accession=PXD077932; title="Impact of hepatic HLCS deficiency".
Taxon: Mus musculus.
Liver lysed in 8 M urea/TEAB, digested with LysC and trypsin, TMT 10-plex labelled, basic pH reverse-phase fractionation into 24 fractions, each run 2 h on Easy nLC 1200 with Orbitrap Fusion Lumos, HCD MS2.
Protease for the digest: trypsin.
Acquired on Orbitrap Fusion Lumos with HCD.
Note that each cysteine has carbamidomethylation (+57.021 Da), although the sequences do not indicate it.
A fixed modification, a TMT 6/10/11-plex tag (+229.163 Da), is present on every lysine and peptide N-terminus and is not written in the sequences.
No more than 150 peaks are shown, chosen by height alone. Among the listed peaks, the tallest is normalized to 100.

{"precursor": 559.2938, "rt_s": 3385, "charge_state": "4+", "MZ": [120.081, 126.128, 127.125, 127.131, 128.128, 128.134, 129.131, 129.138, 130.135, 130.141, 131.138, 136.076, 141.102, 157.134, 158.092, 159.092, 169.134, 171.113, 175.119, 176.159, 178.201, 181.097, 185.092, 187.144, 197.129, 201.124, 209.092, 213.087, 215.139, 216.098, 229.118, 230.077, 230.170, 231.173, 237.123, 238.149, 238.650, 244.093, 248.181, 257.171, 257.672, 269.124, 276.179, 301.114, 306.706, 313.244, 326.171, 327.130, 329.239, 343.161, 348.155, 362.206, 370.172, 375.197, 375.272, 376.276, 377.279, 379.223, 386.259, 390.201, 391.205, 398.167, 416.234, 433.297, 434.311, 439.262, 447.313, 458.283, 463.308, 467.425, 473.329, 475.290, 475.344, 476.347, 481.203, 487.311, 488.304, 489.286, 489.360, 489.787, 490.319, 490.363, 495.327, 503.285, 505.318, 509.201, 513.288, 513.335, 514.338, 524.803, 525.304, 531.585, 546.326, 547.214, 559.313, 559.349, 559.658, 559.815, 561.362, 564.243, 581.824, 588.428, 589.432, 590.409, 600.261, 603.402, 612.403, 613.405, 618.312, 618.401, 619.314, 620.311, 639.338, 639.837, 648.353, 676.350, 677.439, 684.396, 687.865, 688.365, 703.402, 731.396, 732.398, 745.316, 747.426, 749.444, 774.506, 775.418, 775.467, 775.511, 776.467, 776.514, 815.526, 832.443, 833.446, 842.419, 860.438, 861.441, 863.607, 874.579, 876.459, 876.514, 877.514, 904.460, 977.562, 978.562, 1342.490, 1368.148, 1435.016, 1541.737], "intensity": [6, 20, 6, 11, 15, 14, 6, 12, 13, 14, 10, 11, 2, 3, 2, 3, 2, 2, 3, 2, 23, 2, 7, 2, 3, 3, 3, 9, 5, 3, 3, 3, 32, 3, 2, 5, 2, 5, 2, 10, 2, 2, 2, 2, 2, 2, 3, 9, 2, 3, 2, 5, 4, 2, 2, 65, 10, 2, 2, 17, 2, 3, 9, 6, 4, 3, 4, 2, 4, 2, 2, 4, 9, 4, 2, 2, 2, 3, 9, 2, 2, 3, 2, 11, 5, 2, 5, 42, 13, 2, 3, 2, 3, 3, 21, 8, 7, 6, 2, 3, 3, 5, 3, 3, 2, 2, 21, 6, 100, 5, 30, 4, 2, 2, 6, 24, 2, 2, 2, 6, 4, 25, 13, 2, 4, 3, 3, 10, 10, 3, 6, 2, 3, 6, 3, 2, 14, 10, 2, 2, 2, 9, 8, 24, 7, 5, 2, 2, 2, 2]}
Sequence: CIDLEPDNATTYVHK (confidence 99%)
PTMs: only the fixed ones | Elemental formula: C92[13C]8H158N22[15N]2O31S | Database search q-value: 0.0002 | Precursor neutral mass: 2233.146 Da | Residues the ladder does not order: none
Explained peaks: 376.276 is y1 | 513.335 is y2 | 257.171 is y2++ | 612.403 is y3 | 306.706 is y3++ | 775.467 is y4 | 876.514 is y5 | 977.562 is y6 | 489.286 is y6++ | 524.803 is y7++ | 581.824 is y8++ | 639.338 is y9++ | 687.865 is y10++ | 390.201 is b1 | 503.285 is b2 | 618.312 is b3 | 731.396 is b4 | 860.438 is b5 | 495.327 is y2-H2O | 362.206 is a1 | 475.290 is a2 | 703.402 is a4 | 832.443 is a5 | 185.092 is int. PD-CO | 201.124 is int. ID-CO | 213.087 is int. PD | 229.118 is int. ID | 230.077 is int. DN | 301.114 is int. DNA | 327.130 is int. PDN | 398.167 is int. PDNA | 600.261 is int. PDNATT | 136.076 is Imm-Y | 230.170 is cleaved tag | 126.128 is tag reporter | 127.125 is tag reporter | 127.131 is tag reporter | 128.128 is tag reporter | 128.134 is tag reporter | 129.131 is tag reporter | 129.138 is tag reporter | 130.135 is tag reporter | 130.141 is tag reporter | 131.138 is tag reporter | 231.173 is cleaved tag isotope | 257.672 is y2++ isotope | 377.279 is y1 isotope | 391.205 is b1 isotope | 489.787 is y6++ isotope | 514.338 is y2 isotope | 613.405 is y3 isotope | 619.314 is b3 isotope | 639.837 is y9++ isotope | 732.398 is b4 isotope | 776.467 is y4 isotope | 833.446 is a5 isotope | 861.441 is b5 isotope | 877.514 is y5 isotope | 978.562 is y6 isotope